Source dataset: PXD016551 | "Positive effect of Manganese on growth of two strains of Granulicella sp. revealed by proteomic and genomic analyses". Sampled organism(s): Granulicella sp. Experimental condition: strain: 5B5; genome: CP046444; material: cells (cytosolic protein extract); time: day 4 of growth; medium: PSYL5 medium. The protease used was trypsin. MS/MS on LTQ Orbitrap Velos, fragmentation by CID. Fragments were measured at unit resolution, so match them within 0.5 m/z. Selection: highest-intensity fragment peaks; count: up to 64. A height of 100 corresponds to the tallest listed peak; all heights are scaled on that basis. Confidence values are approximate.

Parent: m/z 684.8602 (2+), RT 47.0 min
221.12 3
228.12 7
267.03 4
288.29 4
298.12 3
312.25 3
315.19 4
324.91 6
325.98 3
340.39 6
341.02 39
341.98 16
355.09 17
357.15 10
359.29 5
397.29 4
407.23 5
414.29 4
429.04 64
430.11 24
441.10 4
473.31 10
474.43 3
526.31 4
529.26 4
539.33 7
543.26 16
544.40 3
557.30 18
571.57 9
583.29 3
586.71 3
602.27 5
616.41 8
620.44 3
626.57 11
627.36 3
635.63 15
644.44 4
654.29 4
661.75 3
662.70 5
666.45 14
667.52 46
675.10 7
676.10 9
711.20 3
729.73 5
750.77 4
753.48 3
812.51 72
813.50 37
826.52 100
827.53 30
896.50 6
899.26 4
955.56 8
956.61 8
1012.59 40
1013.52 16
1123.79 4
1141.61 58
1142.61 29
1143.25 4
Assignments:
228.12 b2+
288.29 y2+
357.15 b3+
359.29 y3+
397.29 b4-NH3+
414.29 b4+
473.31 y4+
474.43 y4+ iso1
526.31 b5-NH3+
543.26 b5+
544.40 b5+ iso1
571.57 y10++
616.41 y5+
626.57 y11-H2O++
635.63 y11++
676.10 precursor-H2O++
753.48 b7+
826.52 y7+
827.53 y7+ iso1
896.50 b8+
955.56 y8+
1012.59 y9+
1013.52 y9+ iso1
1141.61 y10+
1142.61 y10+ iso1
Peptide candidates: {"VQEGEPLE(me)NALR": 0.55, "VQEGE(me)PLENALR": 0.30}
Source protein: Small ribosomal subunit protein bS21 (rpsU, A0A7W7ZC72); Residues: 6-17